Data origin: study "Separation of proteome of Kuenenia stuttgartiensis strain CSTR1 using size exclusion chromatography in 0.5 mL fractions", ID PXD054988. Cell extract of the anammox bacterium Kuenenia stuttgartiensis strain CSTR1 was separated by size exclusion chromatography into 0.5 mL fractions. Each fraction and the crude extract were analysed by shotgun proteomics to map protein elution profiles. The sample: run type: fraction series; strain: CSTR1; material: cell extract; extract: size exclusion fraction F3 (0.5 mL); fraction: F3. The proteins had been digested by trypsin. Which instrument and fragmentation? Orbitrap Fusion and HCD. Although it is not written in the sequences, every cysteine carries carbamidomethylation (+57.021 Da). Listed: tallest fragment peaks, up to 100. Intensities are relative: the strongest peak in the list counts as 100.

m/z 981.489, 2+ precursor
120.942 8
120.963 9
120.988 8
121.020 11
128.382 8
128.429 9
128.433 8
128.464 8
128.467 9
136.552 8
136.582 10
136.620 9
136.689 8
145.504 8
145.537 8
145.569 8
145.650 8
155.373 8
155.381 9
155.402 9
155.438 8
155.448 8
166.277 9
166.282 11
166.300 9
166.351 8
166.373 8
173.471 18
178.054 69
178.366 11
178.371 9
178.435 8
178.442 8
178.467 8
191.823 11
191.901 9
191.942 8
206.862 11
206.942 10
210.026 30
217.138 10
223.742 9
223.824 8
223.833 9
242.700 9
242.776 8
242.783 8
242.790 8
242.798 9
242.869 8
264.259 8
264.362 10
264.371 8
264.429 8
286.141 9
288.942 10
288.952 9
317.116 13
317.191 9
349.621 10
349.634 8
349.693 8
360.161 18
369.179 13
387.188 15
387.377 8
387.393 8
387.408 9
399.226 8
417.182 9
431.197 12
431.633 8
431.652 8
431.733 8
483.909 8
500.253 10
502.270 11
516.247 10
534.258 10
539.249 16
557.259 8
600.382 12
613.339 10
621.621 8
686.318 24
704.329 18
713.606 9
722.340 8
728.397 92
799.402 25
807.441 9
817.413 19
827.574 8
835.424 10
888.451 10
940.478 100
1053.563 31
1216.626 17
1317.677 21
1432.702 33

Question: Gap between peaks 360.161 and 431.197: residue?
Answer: Taking the difference yields 71.036, in agreement with alanine (A), residue mass 71.037.

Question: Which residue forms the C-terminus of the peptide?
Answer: Aspartate [D].

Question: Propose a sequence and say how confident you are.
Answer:
1) LMDAVDTYIPDPVREID (0.90)

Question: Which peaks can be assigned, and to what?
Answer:
y6	728.40
y8	940.48
y9	1053.56
y10	1216.63
y11	1317.68
y12	1432.70
b3	360.16
b4	431.20
y5-H2O	613.34
a2	217.14
internal DAV	286.14
internal AVDT	387.19
internal MDAV	417.18